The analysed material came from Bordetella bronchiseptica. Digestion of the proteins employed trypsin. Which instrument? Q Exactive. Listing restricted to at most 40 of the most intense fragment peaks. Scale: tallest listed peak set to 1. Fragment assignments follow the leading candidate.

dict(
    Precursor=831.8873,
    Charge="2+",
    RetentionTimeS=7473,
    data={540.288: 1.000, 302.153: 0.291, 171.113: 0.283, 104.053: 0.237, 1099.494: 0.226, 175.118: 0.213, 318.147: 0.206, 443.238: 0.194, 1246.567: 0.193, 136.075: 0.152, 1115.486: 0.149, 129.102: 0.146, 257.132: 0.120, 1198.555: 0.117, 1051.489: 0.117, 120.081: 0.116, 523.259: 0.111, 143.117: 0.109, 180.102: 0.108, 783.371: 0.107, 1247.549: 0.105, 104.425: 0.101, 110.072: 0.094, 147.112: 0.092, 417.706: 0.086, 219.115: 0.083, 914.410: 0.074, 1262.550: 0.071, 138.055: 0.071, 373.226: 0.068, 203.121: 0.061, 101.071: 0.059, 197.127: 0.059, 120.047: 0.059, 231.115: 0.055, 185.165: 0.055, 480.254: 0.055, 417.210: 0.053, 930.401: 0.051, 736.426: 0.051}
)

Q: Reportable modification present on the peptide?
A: The answer is yes: oxidation on M3.

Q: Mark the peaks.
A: y(1) 175.118, y(4) 443.238, y(5) 540.288, y(7) 783.371, y(8) 914.410, y(10) 1099.494, y(11) 1246.567, b(2) 171.113, b(3) 318.147, y(5)-NH3 523.259, a(2) 143.117, imm(Q) 101.071, imm(M) 104.053, imm(F) 120.081

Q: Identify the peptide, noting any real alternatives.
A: VAM(+15.99)VFGQMNEPPGNR
Probability: 90%
Alternative assignments: VAMVFGQM(+15.99)NEPPGNR, probability 10%
The fragments leave the site open.

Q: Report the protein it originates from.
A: ATP synthase subunit beta (atpD, Q7WEM9), residues 208 to 222.

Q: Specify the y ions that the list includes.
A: y1, y4, y5, y7, y8, y10 and y11.